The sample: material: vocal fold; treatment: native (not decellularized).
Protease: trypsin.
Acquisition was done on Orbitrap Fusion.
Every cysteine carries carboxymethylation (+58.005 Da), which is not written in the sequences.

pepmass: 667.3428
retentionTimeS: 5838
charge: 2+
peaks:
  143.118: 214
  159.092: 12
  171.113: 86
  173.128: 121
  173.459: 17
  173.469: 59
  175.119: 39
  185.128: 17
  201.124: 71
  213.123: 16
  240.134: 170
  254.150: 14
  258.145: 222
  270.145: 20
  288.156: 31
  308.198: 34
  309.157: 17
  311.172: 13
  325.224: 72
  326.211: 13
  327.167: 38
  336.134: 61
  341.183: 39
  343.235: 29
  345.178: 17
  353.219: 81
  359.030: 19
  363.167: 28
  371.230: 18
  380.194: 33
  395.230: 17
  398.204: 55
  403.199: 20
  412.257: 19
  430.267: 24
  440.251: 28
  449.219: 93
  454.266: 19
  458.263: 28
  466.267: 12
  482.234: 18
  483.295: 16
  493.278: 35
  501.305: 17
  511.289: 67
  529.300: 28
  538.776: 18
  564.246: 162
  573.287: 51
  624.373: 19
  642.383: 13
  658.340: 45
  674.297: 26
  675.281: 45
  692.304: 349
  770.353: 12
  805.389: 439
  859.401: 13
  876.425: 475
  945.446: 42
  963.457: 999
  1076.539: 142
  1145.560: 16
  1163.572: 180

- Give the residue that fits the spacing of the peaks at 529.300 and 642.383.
  Gap 113.083: leucine or isoleucine (L/I), residue mass 113.084.

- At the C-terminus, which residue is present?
  R (arginine).

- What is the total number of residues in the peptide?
  It has 12 residues.

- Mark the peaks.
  [(175.119, "y1 +R"), (336.134, "y2 +C"), (449.219, "y3 +L"), (564.246, "y4 +D"), (692.304, "y5 +Q"), (805.389, "y6 +L"), (403.199, "y6 2+"), (876.425, "y7 +A"), (963.457, "y8 +S"), (482.234, "y8 2+"), (1076.539, "y9 +L"), (538.776, "y9 2+"), (1163.572, "y10 +S"), (171.113, "b2 +GL"), (258.145, "b3 +S"), (371.230, "b4 +L"), (458.263, "b5 +S"), (529.300, "b6 +A"), (642.383, "b7 +L"), (674.297, "y5-H2O"), (675.281, "y5-NH3"), (859.401, "y7-NH3"), (945.446, "y8-H2O"), (1145.560, "y10-H2O"), (573.287, "y10-H2O 2+"), (240.134, "b3-H2O"), (353.219, "b4-H2O"), (440.251, "b5-H2O"), (511.289, "b6-H2O"), (624.373, "b7-H2O"), (143.118, "a2"), (343.235, "a4"), (430.267, "a5"), (501.305, "a6"), (658.340, "prec-H2O 2+"), (173.128, "int(LS-CO)"), (185.128, "int(AL)"), (201.124, "int(LS)"), (270.145, "int(SLS-H2O)"), (288.156, "int(SLS)")]

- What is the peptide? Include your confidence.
  GLSLSALQDLCR
Estimated probability: 0.99